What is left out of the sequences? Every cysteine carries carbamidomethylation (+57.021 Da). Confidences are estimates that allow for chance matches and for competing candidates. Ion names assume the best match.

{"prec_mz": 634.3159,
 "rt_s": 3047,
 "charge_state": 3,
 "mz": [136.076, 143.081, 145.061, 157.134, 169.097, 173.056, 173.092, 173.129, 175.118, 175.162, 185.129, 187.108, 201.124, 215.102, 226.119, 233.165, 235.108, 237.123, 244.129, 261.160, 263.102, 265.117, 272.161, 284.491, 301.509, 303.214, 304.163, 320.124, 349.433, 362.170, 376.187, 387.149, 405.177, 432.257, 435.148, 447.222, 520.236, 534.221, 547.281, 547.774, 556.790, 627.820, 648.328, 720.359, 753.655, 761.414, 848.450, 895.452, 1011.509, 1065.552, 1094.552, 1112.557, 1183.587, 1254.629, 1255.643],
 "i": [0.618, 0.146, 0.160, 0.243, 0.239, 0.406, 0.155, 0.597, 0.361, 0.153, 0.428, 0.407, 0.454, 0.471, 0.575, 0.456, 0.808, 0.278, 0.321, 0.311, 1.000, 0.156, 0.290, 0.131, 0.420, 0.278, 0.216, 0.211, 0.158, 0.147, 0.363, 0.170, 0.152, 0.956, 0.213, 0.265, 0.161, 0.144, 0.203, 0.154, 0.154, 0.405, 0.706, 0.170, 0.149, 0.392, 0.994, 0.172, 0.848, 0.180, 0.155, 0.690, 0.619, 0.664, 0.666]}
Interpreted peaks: [(303.214, "y2"), (432.257, "y3"), (547.281, "y4"), (648.328, "y5"), (761.414, "y6"), (848.450, "y7"), (1011.509, "y8"), (1112.557, "y9"), (556.790, "y9++"), (1183.587, "y10"), (1254.629, "y11"), (627.820, "y11++"), (173.056, "b2"), (387.149, "b4"), (534.221, "b5"), (1094.552, "y9-H2O"), (547.774, "y9-H2O++"), (145.061, "a2"), (244.129, "a3"), (143.081, "internal AA"), (157.134, "internal IA-CO"), (173.092, "internal AT"), (173.129, "internal SI-CO"), (185.129, "internal IA"), (187.108, "internal DV-CO"), (201.124, "internal SI"), (215.102, "internal DV"), (233.165, "internal FI-CO"), (235.108, "internal DF-CO"), (237.123, "internal TY-CO"), (261.160, "internal FI"), (263.102, "internal DF"), (265.117, "internal TY"), (362.170, "internal VDF"), (376.187, "internal DFI"), (447.222, "internal DFIA"), (136.076, "imm(Y)"), (1255.643, "y11 isotope")]
Proposed peptide: GDVDFIAATYSITDERK, 99%
Modifications: none; Chemical formula: C83H129N21O30; Calculated mass: 1899.9214 Da; Share of listed intensity explained: 81%; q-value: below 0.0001; Precursor neutral mass: 1899.926 Da

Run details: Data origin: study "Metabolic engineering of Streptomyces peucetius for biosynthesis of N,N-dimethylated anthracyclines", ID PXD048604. Species: Streptomyces peucetius subsp. caesius. Peptides were produced with trypsin as the protease. Fragmentation: HCD; instrument: Q Exactive HF.